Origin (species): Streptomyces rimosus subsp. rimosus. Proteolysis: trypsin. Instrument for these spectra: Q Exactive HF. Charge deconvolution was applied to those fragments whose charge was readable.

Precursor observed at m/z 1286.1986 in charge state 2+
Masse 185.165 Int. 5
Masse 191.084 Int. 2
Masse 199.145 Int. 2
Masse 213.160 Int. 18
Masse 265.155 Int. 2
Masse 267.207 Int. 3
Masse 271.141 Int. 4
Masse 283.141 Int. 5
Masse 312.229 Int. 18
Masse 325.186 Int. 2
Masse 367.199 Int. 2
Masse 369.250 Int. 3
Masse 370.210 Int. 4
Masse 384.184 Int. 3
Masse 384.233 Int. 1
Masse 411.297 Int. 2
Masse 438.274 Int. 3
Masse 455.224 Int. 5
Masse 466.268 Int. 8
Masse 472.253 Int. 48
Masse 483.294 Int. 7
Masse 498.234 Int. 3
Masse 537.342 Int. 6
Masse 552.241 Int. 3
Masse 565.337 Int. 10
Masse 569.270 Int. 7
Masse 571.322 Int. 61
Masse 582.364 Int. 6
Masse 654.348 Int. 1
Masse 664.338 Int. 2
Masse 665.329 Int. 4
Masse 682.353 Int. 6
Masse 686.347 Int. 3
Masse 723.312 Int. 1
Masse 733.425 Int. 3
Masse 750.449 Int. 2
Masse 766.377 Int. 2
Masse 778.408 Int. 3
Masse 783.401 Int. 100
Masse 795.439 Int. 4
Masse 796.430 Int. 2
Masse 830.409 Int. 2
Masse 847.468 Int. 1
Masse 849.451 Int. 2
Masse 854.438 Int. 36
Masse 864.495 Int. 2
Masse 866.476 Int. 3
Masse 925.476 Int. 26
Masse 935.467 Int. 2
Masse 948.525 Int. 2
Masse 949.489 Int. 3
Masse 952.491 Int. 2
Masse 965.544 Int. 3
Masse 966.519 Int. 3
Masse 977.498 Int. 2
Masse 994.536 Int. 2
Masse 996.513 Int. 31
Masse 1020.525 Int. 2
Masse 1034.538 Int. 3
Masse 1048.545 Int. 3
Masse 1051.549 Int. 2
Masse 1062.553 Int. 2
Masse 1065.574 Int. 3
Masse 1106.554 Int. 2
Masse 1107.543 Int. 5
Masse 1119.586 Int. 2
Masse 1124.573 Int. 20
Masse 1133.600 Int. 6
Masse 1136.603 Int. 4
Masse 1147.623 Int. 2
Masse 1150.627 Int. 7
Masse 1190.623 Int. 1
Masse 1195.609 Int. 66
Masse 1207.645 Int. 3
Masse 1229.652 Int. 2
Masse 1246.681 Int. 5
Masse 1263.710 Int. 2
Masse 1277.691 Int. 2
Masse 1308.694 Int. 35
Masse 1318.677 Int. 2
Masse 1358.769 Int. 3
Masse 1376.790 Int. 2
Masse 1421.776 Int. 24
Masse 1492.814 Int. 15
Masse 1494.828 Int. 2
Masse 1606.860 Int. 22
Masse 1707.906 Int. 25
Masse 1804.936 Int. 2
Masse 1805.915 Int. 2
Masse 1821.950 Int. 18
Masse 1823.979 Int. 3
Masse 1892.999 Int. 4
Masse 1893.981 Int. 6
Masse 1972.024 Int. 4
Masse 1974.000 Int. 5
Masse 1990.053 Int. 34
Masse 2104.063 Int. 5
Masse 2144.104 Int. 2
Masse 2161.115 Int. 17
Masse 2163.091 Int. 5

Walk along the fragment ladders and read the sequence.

The precursor m/z of 1286.1986 at charge 2+ translates to a neutral mass of 2570.383 Da.

The y series is read from the C-terminus and starts from water plus a proton (19.018):
y 472.253: +453.235 = a gap, not read here
y 571.322: +99.069 = V
y 686.347: +115.025 = D
y 783.401: +97.054 = P
y 854.438: +71.037 = A
y 925.476: +71.038 = A
y 996.513: +71.037 = A
y 1124.573: +128.060 = Q
y 1195.609: +71.036 = A
y 1308.694: +113.085 = L/I
y 1421.776: +113.082 = L/I
y 1492.814: +71.038 = A
y 1606.860: +114.046 = N
y 1707.906: +101.046 = T
y 1821.950: +114.044 = N
y 1892.999: +71.049 = A
y 1990.053: +97.054 = P
y 2161.115: +171.062 = a gap that fits G + N (order open)
Subtracting the last y ion from MH+: 410.27 = a gap, not read here

b series from the N-terminal end, starting value H+ (1.007):
b2 213.160: +212.153 = a gap that fits L/I + V (order open)
b3 312.229: +99.069 = V
b4 411.297: +99.068 = V
b6 582.364: +171.067 = a gap that fits G + N (order open)
b8 750.449: +168.085 = a gap that fits A + P (order open)
b9 864.495: +114.046 = N
b10 965.544: +101.049 = T
b12 1150.627: +185.083 = a gap that fits A + N, or G + Q (order open)
b13 1263.710: +113.083 = L/I
b14 1376.790: +113.080 = L/I

Reading, N- to C-terminus: <gap 212.153>VV<gap 171.067>PANTNALLAQAAAPDV<gap 453.235> (unresolved stretches are given as masses). Each L may be isoleucine.

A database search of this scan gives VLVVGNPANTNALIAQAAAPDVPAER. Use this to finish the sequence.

VL accounts for the 212.153 gap (calc. 212.152).
GN accounts for the 171.067 gap (calc. 171.064).
PAER accounts for the 453.235 gap (calc. 453.234).
Peptide mass: 2570.382 Da (calculated).

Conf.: high
Peak labels:
y4 472.253
y5 571.322
y6 686.347
y7 783.401
y8 854.438
y9 925.476
y10 996.513
y11 1124.573
y12 1195.609
y13 1308.694
y14 1421.776
y15 1492.814
y16 1606.860
y17 1707.906
y18 1821.950
y19 1892.999
y20 1990.053
y22 2161.115
b2 213.160
b3 312.229
b4 411.297
b6 582.364
b8 750.449
b9 864.495
b10 965.544
b12 1150.627
b13 1263.710
b14 1376.790
y4-17 455.224
y7-17 766.377
y11-18 1106.554
y11-17 1107.543
y18-17 1804.936
y20-18 1972.024
b6-17 565.337
b8-17 733.425
b9-17 847.468
b10-17 948.525
b11-17 1062.553
b12-17 1133.600
b13-17 1246.681
a2 185.165
precursor-17^2 1277.691
int. VV 199.145
int. VGN 271.141
int. NPA 283.141
int. LVVG 369.250
int. VVGN 370.210
int. PANTN 498.234
int. PANTNA 569.270